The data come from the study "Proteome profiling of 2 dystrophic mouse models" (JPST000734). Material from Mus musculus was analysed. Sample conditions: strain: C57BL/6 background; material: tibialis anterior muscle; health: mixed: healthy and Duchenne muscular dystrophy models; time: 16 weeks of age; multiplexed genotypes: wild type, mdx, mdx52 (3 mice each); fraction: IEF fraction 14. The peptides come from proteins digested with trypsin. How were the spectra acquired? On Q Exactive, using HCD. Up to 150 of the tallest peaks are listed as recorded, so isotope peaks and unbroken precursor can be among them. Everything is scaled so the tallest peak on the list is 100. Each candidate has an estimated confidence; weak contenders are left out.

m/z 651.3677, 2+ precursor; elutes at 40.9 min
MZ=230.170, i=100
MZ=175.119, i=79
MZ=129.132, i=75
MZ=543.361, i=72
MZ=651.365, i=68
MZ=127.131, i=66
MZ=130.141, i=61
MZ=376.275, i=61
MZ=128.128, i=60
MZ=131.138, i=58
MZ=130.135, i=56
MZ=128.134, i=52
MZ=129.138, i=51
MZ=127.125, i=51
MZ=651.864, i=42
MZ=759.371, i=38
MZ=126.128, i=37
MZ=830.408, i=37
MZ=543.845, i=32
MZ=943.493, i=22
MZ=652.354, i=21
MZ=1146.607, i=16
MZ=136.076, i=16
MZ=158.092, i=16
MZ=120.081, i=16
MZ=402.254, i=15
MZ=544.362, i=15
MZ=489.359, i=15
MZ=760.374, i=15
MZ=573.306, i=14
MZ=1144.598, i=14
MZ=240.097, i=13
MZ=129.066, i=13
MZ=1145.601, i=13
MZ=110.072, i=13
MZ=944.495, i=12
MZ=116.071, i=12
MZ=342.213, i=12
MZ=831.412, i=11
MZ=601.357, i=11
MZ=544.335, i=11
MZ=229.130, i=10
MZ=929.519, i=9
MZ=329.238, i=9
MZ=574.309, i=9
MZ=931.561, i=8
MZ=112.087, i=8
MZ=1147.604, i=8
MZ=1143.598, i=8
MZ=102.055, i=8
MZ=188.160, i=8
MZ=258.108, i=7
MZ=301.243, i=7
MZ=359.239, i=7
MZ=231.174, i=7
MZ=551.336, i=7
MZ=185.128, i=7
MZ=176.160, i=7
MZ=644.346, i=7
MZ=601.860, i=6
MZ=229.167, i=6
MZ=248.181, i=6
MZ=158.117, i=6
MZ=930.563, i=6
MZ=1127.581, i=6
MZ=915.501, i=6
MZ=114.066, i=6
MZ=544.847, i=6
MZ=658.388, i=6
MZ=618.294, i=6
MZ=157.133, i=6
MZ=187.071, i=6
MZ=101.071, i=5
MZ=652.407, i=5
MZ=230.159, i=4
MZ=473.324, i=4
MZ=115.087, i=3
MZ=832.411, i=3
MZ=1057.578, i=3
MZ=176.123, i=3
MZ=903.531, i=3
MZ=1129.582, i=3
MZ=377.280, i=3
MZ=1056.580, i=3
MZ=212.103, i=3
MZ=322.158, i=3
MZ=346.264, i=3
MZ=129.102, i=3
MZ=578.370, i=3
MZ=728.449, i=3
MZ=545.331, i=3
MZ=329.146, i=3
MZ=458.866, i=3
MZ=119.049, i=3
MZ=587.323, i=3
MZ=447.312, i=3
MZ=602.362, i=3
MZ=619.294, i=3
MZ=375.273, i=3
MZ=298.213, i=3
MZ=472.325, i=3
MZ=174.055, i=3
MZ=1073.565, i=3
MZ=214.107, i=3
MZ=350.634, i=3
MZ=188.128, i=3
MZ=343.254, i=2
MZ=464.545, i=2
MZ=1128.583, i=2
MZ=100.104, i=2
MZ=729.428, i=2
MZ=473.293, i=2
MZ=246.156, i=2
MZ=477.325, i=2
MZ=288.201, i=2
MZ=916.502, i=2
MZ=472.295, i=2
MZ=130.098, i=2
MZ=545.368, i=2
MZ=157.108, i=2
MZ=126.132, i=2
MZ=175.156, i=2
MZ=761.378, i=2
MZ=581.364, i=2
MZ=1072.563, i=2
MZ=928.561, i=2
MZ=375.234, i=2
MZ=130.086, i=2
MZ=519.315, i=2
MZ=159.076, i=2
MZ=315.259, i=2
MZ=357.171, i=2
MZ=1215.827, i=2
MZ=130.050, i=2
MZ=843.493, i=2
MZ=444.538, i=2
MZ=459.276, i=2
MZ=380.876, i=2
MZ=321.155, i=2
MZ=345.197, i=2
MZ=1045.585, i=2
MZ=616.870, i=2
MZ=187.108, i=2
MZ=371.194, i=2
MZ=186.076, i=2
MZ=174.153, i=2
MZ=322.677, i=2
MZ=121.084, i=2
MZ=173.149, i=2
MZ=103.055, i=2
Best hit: [TMT6plex]-DK[Succinyl]ADAILAR (highly likely)
Mods: a TMT 6/10/11-plex tag on the N-terminus and succinylation on K2 | Calculated mass: 1300.7190 Da | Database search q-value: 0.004 | Protein: Golgin subfamily A member 4 (Golga4, Q91VW5) | Protein positions: 1256-1264 | Organism: Mus musculus | Measured neutral mass: 1300.721 Da
Peak annotations: 112.087 imm. R-NH3, 126.128 tag reporter, 126.132 tag reporter, 127.125 tag reporter, 127.131 tag reporter, 128.128 tag reporter, 128.134 tag reporter, 129.132 tag reporter, 129.138 tag reporter, 130.135 tag reporter, 130.141 tag reporter, 131.138 tag reporter, 157.108 y1-H2O, 158.092 y1-NH3, 175.119 y1, 176.123 y1 isotope, 229.130 y2-NH3, 230.170 whole tag, 231.174 whole tag isotope, 246.156 y2, 258.108 internal-ADA, 298.213 internal-AIL, 342.213 y3-NH3, 345.197 b1, 359.239 y3, 371.194 internal-ADAI, 472.325 y4, 543.361 y5, 544.362 y5 isotope, 545.368 y5 2nd isotope, 573.306 b2, 574.309 b2 isotope, 644.346 b3, 651.365 parent 2+, 651.864 parent 2+ isotope, 658.388 y6, 729.428 y7, 759.371 b4, 760.374 b4 isotope, 761.378 b4 2nd isotope, 830.408 b5, 831.412 b5 isotope, 832.411 b5 2nd isotope, 915.501 a6, 916.502 a6 isotope, 943.493 b6, 944.495 b6 isotope, 1056.580 b7, 1057.578 b7 isotope